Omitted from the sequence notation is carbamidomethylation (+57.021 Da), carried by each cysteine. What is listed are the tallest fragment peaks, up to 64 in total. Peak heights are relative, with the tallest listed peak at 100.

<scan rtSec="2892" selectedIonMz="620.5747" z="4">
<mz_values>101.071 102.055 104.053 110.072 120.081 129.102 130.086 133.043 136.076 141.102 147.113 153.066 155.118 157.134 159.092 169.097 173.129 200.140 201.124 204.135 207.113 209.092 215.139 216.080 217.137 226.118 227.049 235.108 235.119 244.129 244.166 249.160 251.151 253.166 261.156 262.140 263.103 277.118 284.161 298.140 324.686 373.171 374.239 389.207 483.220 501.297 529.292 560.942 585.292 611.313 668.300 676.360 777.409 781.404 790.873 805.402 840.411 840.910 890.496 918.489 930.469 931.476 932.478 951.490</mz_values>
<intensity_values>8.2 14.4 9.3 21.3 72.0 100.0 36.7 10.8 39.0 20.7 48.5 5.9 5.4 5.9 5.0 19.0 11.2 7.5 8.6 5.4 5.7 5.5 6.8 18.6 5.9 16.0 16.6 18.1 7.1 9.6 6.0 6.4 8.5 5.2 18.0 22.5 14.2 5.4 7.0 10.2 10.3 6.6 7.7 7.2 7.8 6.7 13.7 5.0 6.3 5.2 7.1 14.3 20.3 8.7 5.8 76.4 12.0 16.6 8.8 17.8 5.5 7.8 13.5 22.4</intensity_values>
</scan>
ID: LRCVFELPAENAKPHDVEINK (90%)
Chemical formula: C109H175N31O33S
Calculated mass: 2478.2689 Da
Matched intensity: 57%
Measured neutral mass: 2478.270 Da
Residues the ladder does not order: L1-V4, P8-K13, P14-E18
Ion assignments: y1-H2O 129.102, b6 805.402, Imm-F 120.081, y1 147.113, y1-NH3 130.086, y8 951.490, Imm-H 110.072, a6 777.409, y2 261.156, b7 918.489, Imm-E 102.055, b5 676.360, b4 529.292, Imm-C(cam) 133.043, int PAE 298.140, y2-NH3 244.129, a7 890.496, y14(2+) 781.404, int PAENA 483.220, y3 374.239, a4 501.297, b16-H2O(2+) 930.469, int PAENAK 611.313, b2-NH3 253.166

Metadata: The biological material was derived from Mus musculus. Conditions of this sample: fraction: SAX fraction pH 3. Cleaved with trypsin. Dissociation method: HCD.